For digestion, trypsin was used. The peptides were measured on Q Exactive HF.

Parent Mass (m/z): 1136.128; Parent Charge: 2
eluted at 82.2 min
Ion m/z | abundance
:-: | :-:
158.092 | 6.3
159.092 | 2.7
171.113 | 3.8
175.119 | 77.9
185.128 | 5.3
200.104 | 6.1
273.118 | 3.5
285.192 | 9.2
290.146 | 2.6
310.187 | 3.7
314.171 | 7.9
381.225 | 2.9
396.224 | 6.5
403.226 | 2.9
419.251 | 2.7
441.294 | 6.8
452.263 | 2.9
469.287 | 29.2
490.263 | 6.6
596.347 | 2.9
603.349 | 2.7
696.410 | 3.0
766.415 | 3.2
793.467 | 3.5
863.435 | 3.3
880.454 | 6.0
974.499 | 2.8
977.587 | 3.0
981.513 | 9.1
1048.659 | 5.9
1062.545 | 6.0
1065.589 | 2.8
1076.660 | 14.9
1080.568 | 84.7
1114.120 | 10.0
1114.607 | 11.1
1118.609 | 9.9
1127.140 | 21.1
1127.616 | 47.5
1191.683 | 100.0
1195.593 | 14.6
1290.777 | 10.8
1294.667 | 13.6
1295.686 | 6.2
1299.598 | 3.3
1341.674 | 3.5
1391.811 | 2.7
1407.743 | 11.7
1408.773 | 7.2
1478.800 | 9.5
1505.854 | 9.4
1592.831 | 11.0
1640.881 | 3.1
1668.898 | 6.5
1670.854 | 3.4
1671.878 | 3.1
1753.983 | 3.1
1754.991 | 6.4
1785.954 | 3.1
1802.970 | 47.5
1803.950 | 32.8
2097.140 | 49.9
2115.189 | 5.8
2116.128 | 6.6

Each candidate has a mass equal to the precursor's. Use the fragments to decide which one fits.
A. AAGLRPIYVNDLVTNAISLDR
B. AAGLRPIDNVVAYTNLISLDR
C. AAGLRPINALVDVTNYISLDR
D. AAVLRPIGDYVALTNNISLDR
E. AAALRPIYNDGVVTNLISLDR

C. b and y ions matched in the spectrum: 11 for A, 11 for B, 28 for C, 7 for D and 7 for E.

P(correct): 99%
Identified fragments: 158.092 = y(1)-NH3, 171.113 = int(GL), 175.119 = y(1), 185.128 = int(AL), 200.104 = b(3), 273.118 = y(2)-NH3, 290.146 = y(2), 314.171 = int(VDV), 396.224 = int(PINA), 403.226 = y(3), 441.294 = a(5), 452.263 = b(5)-NH3, 469.287 = b(5), 490.263 = y(4), 596.347 = b(12)++, 603.349 = y(5), 696.410 = b(14)++, 766.415 = y(6), 793.467 = b(8), 863.435 = y(7)-NH3, 880.454 = y(7), 977.587 = b(10), 981.513 = y(8), 1048.659 = a(11), 1062.545 = y(9)-H2O, 1076.660 = b(11), 1080.568 = y(9), 1127.140 = precursor-H2O++, 1127.616 = precursor-NH3++, 1191.683 = b(12), 1195.593 = y(10), 1290.777 = b(13), 1294.667 = y(11), 1391.811 = b(14), 1407.743 = y(12), 1478.800 = y(13), 1505.854 = b(15), 1592.831 = y(14), 1668.898 = b(16), 1785.954 = y(16)-NH3, 1802.970 = y(16), 2097.140 = b(20)